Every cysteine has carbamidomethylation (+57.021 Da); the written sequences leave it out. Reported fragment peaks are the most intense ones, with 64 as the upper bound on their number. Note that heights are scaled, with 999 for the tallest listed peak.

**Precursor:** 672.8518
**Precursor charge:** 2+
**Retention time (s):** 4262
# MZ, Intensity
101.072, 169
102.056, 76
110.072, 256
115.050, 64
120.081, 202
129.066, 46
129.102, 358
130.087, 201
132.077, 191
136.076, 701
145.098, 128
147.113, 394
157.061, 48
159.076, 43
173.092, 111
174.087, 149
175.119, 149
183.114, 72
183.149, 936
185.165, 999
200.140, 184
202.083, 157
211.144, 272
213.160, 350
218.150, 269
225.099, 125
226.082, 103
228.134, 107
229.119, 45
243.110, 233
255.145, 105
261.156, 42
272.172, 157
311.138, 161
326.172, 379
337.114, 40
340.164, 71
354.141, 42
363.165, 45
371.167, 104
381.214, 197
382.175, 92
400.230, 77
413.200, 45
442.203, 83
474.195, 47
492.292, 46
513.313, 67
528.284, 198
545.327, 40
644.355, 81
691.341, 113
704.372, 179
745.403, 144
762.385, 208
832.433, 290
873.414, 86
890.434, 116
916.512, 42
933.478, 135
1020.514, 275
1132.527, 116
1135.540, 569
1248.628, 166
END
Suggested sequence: IVNQQAYFYAK (firm)
Chemical formula: C64H93N15O17; Theoretical neutral mass: 1343.6874 Da; Share of listed intensity explained: 44%; Bonds covered: 8 of 10; Precursor neutral mass: 1343.689 Da
Ions assigned:
mz,ion
185.17,a2
136.08,Y immonium
147.11,y1
129.10,y1-H2O
213.16,b2
218.15,y2
762.39,y6
120.08,F immonium
130.09,y1-NH3
528.28,y4
381.21,y3
200.14,y2-H2O
101.07,Q immonium
890.43,y7
1132.53,y9
691.34,y5
371.17,int. NQQ
382.18,int. AYF
873.41,y7-NH3
442.20,int. NQQA
363.17,int. QAY

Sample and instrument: This sample is of Glycine max origin. Conditions of this sample: material: leaf; setting: growth chamber, vermiculite; time: 28 days after planting. Digestion was done with trypsin. For these measurements the instrument was Q Exactive HF.